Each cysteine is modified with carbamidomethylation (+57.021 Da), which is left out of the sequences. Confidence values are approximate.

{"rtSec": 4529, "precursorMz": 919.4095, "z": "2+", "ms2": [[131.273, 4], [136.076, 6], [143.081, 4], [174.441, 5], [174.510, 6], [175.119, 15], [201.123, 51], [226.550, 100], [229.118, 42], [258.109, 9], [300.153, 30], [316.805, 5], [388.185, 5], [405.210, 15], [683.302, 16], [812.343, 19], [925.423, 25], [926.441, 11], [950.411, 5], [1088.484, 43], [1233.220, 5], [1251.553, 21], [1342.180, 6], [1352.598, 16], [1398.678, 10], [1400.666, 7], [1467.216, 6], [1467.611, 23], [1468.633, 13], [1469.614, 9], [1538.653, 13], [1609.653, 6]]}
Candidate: DIAADTYYLEYDTER (confidence 99%)
Mods: none | Chemical formula: C81H116N18O31 | Precursor error: -0.5 ppm | Backbone bonds with an ion: 11 of 14 | Source protein: Cobalamin-independent methionine synthase MetE C-terminal/archaeal domain-containing protein (FOMPIDRAFT_1024052, S8FE31) | Neutral mass: 1836.804 Da | Stretches of unproven order: D1-I2, Y11-D12, T13-E14
Peak annotations: 201.12 (a2); 1088.48 (y8); 229.12 (b2); 300.15 (b3); 925.42 (y7); 1467.61 (y11); 1251.55 (y9); 812.34 (y6); 1352.60 (y10); 683.30 (y5); 175.12 (y1); 405.21 (y3); 1538.65 (y12); 258.11 (internal-AAD); 136.08 (immonium Y); 388.19 (y3-NH3); 143.08 (internal-AA)

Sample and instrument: This one is from Fomitopsis pinicola. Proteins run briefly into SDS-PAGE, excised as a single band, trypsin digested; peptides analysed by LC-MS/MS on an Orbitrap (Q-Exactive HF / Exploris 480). Enzyme used for proteolysis: trypsin. The spectra were recorded on Orbitrap Exploris 480.